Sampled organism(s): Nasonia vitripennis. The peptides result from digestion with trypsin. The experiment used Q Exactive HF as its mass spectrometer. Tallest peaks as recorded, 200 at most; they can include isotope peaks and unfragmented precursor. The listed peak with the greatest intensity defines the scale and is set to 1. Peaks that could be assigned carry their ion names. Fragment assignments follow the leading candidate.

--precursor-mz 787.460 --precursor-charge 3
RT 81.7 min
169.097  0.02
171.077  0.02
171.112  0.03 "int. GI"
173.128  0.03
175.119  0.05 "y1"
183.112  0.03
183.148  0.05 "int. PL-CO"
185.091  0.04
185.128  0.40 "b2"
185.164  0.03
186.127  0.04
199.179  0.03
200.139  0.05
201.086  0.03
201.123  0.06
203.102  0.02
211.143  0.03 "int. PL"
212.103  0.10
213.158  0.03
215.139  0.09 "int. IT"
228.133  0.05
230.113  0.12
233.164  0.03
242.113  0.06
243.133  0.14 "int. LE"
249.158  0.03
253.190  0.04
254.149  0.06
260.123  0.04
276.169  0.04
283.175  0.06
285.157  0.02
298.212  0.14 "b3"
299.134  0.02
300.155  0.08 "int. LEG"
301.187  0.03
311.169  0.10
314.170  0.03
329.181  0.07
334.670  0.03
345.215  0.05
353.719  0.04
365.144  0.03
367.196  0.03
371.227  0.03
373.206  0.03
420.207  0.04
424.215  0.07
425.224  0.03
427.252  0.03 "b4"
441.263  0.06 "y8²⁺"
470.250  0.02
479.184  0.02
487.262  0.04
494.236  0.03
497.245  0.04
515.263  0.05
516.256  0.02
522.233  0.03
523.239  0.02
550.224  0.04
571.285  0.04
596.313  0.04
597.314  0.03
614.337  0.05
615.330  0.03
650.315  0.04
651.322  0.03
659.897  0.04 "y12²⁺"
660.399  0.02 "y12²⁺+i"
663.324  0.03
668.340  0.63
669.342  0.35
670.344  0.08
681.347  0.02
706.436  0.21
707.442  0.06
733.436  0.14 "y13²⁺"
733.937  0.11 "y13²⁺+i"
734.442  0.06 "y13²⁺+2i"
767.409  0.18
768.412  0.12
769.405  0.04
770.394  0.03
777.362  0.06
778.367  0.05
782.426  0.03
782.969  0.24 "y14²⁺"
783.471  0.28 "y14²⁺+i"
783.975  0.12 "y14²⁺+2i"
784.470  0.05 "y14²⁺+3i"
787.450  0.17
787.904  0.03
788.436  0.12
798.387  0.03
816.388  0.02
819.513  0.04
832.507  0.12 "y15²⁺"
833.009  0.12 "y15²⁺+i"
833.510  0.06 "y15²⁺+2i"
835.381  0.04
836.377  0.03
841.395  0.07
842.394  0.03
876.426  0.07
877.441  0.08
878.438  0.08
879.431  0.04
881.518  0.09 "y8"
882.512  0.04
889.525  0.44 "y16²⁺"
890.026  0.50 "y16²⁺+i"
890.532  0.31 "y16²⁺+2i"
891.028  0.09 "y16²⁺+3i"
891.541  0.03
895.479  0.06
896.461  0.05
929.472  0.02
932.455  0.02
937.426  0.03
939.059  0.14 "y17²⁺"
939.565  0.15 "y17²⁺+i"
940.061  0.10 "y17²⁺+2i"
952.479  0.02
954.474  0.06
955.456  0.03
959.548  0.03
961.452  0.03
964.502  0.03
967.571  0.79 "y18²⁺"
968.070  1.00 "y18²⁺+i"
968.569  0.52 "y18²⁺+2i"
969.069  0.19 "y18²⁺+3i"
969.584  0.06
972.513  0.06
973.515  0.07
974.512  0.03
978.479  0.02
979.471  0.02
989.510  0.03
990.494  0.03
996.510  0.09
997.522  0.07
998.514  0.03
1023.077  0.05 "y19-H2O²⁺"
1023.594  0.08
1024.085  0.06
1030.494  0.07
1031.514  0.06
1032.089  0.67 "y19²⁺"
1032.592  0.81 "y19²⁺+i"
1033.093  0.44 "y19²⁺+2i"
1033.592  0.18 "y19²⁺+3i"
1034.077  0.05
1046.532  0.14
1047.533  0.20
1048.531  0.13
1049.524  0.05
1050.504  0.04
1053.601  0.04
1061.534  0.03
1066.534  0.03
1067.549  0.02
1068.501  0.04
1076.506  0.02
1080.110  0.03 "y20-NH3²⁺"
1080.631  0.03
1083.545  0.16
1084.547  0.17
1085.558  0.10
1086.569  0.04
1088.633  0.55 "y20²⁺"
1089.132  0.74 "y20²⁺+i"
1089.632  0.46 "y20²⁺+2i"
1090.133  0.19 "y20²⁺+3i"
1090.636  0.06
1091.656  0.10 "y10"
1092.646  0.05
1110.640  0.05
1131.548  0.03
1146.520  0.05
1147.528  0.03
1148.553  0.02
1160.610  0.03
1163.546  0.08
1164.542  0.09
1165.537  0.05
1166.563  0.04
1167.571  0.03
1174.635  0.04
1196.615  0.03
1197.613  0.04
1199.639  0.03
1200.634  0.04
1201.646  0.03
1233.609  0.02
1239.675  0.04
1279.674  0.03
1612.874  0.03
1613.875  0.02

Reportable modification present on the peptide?
None to report.

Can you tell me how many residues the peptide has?
Number of residues: 22.

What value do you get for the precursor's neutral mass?
The calculation (m/z − 1.00728) × 3 returns 2359.358 Da.

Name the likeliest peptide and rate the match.
AILEGVNVVFARPLPPITQGIR
Assignment confidence: strong
Apparently also in the isolation window: AGTVWVNSYNALSTQVPFGGYK (3+), giving 230.11 [b3], 329.18 [b4], 367.20 [y3], 424.22 [y4], 515.26 [b5], 571.29 [y5], 668.34 [y6], 767.41 [y7], 996.51 [y9], 1083.55 [y10], 1163.55 [b11]